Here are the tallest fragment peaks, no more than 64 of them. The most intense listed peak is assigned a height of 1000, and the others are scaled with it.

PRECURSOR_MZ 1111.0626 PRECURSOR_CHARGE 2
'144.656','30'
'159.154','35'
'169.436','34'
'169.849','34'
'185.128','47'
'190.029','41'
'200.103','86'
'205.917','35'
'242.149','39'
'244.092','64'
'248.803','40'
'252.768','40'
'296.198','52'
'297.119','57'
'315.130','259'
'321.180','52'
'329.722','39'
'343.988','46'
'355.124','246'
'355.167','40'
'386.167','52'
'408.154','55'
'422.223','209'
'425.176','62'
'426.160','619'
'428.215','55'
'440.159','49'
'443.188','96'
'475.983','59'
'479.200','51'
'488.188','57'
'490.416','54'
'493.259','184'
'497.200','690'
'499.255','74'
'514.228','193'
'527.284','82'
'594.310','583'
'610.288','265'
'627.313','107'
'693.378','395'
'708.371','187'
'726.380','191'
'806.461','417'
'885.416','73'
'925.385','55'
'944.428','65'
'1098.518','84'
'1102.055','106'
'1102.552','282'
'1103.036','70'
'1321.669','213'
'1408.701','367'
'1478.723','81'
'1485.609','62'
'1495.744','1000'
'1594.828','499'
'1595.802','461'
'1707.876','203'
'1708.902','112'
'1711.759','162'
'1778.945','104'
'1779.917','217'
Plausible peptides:
  QADGAALVSSGNNMVLVTATSSK: near certain
PTMs: none; Calculated monoisotopic mass: 2220.1056 Da; Mass error: +2.3 ppm; Explained intensity: 76%
Identified fragments:
'144.656','30' ?
'159.154','35' ?
'169.436','34' ?
'169.849','34' ?
'185.128','47' int AL
'190.029','41' ?
'200.103','86' b2+
'205.917','35' ?
'242.149','39' ?
'244.092','64' int ADG
'248.803','40' ?
'252.768','40' ?
'296.198','52' ?
'297.119','57' b3-H2O+
'315.130','259' b3+
'321.180','52' y3+
'329.722','39' ?
'343.988','46' ?
'355.124','246' b4-NH3+
'355.167','40' ?
'386.167','52' ?
'408.154','55' ?
'422.223','209' y4+
'425.176','62' b5-H2O+
'426.160','619' b5-NH3+
'428.215','55' ?
'440.159','49' ?
'443.188','96' b5+
'475.983','59' ?
'479.200','51' ?
'488.188','57' ?
'490.416','54' ?
'493.259','184' y5+
'497.200','690' b6-NH3+
'499.255','74' ?
'514.228','193' b6+
'527.284','82' ?
'594.310','583' y6+
'610.288','265' b7-NH3+
'627.313','107' b7+
'693.378','395' y7+
'708.371','187' b8-H2O+
'726.380','191' b8+
'806.461','417' y8+
'885.416','73' ?
'925.385','55' ?
'944.428','65' ?
'1098.518','84' ?
'1102.055','106' precursor-H2O++
'1102.552','282' precursor-NH3++
'1103.036','70' ?
'1321.669','213' y13+
'1408.701','367' y14+
'1478.723','81' y15-NH3+
'1485.609','62' ?
'1495.744','1000' y15+
'1594.828','499' y16+
'1595.802','461' ?
'1707.876','203' y17+
'1708.902','112' ?
'1711.759','162' ?
'1778.945','104' y18+
'1779.917','217' ?

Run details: The proteins underwent trypsin digestion. Fragmentation was carried out by HCD.